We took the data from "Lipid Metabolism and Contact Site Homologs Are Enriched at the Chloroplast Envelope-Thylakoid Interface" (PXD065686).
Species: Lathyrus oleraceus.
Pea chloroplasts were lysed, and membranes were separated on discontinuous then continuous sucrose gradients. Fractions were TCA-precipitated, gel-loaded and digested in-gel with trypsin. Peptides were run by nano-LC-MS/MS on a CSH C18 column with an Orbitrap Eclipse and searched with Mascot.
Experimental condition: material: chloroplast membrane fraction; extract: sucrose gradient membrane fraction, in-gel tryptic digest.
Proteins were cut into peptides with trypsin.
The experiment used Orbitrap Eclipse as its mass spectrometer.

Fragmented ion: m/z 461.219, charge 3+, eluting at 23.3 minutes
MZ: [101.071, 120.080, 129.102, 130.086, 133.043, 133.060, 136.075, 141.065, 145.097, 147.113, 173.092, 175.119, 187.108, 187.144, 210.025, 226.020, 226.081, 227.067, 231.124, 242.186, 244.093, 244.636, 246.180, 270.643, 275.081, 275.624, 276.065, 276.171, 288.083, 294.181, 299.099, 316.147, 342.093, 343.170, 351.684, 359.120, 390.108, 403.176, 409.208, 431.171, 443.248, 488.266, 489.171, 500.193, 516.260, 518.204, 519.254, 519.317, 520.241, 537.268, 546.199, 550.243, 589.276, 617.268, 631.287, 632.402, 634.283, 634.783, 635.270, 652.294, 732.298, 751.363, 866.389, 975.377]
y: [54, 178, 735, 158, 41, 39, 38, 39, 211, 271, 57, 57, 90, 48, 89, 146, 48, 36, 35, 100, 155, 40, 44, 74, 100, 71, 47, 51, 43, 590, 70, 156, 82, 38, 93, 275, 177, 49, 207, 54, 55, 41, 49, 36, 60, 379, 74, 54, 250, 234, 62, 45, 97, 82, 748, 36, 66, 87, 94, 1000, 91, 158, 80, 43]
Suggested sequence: IKGGC[+57.0215]DVDQDFK [99%]
Mods: carbamidomethylation on C5; Elemental formula: C58H92N16O21S; Theoretical neutral mass: 1380.6344 Da; Matched intensity: 71%; Backbone bonds with an ion: 9 of 11; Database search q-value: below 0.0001; Protein match: Outer envelope pore protein 21, chloroplastic (OEP21, Q9SM57); Location: 105-116; Precursor neutral mass: 1380.635 Da; Order not fixed by the main ion series: G3-C5
Peak identities: 147.113 = y1 | 294.181 = y2 | 409.208 = y3 | 537.268 = y4 | 652.294 = y5 | 751.363 = y6 | 866.389 = y7 | 634.783 = y11++ | 242.186 = b2 | 516.260 = b5 | 631.287 = b6 | 316.147 = b6++ | 129.102 = y1-H2O | 130.086 = y1-NH3 | 276.171 = y2-H2O | 519.254 = y4-H2O | 520.241 = y4-NH3 | 634.283 = y5-H2O | 635.270 = y5-NH3 | 488.266 = a5 | 244.093 = int(DQ) | 275.081 = int(GGC[+57.0215]) | 276.065 = int(C[+57.0215]D) | 359.120 = int(DQD) | 390.108 = int(GGC[+57.0215]D) | 403.176 = int(KGGC[+57.0215]) | 101.071 = Q immonium | 120.080 = F immonium | 133.043 = C(cam) immonium